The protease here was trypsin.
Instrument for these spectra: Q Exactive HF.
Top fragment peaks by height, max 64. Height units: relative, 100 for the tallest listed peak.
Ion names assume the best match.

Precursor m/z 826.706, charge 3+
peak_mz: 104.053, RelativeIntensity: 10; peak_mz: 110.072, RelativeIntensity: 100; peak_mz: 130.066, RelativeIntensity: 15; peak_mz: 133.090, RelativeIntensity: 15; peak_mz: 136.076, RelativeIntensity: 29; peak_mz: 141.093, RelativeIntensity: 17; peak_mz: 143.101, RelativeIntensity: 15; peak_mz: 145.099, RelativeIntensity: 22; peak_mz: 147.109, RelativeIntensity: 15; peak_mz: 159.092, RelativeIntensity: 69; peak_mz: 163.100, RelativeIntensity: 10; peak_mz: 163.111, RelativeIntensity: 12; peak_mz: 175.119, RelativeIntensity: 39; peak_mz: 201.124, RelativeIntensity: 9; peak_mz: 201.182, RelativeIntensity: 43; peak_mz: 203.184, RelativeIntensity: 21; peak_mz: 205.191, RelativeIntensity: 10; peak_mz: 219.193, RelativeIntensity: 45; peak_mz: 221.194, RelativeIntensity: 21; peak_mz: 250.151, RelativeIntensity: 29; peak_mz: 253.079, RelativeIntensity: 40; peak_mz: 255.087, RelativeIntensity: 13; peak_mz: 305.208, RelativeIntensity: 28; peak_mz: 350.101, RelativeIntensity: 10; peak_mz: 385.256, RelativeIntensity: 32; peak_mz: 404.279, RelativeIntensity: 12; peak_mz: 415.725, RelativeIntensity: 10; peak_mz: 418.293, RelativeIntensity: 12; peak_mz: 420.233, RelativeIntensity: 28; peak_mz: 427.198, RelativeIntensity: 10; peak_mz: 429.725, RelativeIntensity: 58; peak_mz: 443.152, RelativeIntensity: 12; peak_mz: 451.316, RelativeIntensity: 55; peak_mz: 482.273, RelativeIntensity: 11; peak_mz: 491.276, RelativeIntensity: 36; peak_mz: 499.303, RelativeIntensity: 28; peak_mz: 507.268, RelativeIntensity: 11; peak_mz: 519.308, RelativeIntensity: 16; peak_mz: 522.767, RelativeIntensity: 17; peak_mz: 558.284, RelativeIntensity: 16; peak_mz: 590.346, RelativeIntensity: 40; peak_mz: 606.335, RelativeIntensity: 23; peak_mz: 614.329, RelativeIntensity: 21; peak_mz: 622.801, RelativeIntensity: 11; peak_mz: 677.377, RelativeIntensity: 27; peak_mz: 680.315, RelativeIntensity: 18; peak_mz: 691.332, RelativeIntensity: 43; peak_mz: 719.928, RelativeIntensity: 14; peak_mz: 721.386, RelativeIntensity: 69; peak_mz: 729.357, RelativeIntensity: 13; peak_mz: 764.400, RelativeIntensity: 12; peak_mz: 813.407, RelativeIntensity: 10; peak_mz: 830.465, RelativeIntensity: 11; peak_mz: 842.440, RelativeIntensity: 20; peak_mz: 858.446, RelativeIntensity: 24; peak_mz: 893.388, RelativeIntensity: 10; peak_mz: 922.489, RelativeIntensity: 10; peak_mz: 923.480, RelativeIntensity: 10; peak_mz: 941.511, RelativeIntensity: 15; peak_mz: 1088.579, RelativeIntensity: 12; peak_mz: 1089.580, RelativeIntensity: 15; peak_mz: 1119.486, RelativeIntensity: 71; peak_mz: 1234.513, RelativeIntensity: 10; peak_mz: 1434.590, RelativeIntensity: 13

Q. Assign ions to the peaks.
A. 175.119 (y1 +R) | 691.332 (y5) | 893.388 (y7 +SD) | 1119.486 (y9 +PE) | 1234.513 (y10 +D) | 1434.590 (y12 +AE) | 491.276 (b2 +[+304.2054]-AD) | 590.346 (b3 +V) | 721.386 (b4 +M) | 858.446 (b5 +H) | 429.725 (b5^2+) | 522.767 (b6^2+ +W) | 558.284 (b7^2+ +A) | 622.801 (b8^2+ +E) | 680.315 (b9^2+ +D) | 104.053 (M immonium) | 110.072 (H immonium) | 159.092 (W immonium)

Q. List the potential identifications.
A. [+304.2054]-ADVMHWAEDPESDWGWSR
P(correct): 99%
Not ruled out: none